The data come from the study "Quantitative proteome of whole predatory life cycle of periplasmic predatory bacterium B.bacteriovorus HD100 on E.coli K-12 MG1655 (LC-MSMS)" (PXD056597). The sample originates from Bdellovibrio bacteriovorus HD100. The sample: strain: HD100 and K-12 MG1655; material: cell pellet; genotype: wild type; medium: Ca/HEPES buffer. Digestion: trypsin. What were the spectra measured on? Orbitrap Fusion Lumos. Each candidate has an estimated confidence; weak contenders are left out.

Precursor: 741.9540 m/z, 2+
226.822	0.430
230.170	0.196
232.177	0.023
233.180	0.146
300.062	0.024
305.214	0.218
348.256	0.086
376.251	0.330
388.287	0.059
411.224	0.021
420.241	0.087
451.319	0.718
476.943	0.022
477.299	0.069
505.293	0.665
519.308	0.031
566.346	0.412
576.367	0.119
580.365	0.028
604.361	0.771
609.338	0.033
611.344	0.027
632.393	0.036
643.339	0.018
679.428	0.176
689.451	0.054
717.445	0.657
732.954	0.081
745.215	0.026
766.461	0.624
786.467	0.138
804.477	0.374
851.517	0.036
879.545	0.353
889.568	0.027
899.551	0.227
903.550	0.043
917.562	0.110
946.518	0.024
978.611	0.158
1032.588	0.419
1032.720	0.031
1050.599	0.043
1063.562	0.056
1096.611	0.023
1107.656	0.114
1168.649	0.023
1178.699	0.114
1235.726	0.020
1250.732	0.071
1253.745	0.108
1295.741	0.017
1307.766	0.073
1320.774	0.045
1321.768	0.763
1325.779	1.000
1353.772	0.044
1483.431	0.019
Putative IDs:
1. (tmtpro)-AEVISIDK(tmtpro) (99%)
Chemical formula: C54[13C]14H117N11[15N]4O20
Theoretical neutral mass: 1481.8950 Da
Error: -1.1 ppm
Share of listed intensity explained: 65%
Bond coverage: 7 of 7
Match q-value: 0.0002
Protein's organism: Bdellovibrio bacteriovorus
Measured neutral mass: 1481.893 Da
Stretches of unproven order: none
Explained peaks: 451.32 is y1 | 566.35 is y2 | 679.43 is y3 | 766.46 is y4 | 879.55 is y5 | 978.61 is y6 | 1107.66 is y7 | 376.25 is b1 | 505.29 is b2 | 604.36 is b3 | 717.45 is b4 | 804.48 is b5 | 917.56 is b6 | 1032.59 is b7 | 786.47 is b5-H2O | 899.55 is b6-H2O | 348.26 is a1 | 477.30 is a2 | 576.37 is a3 | 689.45 is a4 | 889.57 is a6 | 732.95 is parent-H2O^2+ | 305.21 is tag ion